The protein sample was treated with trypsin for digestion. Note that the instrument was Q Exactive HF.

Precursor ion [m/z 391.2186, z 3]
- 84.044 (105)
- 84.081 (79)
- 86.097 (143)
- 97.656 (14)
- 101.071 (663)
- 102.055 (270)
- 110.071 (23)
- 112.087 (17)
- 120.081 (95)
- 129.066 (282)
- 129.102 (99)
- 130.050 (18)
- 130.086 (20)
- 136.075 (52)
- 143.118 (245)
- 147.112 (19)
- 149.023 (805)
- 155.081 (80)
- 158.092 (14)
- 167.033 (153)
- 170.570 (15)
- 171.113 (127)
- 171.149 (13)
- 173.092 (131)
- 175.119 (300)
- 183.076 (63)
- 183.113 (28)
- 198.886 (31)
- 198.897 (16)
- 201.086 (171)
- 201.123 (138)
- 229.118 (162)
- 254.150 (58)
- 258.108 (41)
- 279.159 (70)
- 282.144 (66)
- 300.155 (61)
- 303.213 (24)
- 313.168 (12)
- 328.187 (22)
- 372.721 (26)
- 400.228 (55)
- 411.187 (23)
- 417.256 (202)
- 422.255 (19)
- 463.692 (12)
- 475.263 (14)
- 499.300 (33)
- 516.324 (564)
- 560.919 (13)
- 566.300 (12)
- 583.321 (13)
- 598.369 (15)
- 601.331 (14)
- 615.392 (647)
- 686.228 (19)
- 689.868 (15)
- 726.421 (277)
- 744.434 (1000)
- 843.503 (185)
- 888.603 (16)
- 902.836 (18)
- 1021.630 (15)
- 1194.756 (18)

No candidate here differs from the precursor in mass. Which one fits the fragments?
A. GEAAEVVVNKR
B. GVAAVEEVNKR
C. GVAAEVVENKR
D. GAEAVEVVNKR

GAEAVEVVNKR (D).

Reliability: very strong, 99%
What each peak is: [(84.044, "imm E-H2O"), (84.081, "imm K-NH3"), (101.071, "a(2)"), (102.055, "imm E"), (112.087, "imm R-NH3"), (129.066, "b(2)"), (143.118, "int AV-CO"), (158.092, "y(1)-NH3"), (171.113, "int AV"), (173.092, "int AE-CO"), (175.119, "y(1)"), (183.076, "int AE-H2O"), (201.086, "int AE"), (201.123, "int VE-CO"), (229.118, "int VE"), (258.108, "b(3)"), (282.144, "int EAV-H2O"), (300.155, "int EAV"), (303.213, "y(2)"), (328.187, "int VEV"), (372.721, "y(6) 2+"), (400.228, "y(3)-NH3"), (417.256, "y(3)"), (422.255, "y(7) 2+"), (499.300, "y(4)-NH3"), (516.324, "y(4)"), (598.369, "y(5)-NH3"), (615.392, "y(5)"), (726.421, "y(6)-H2O"), (744.434, "y(6)"), (843.503, "y(7)")]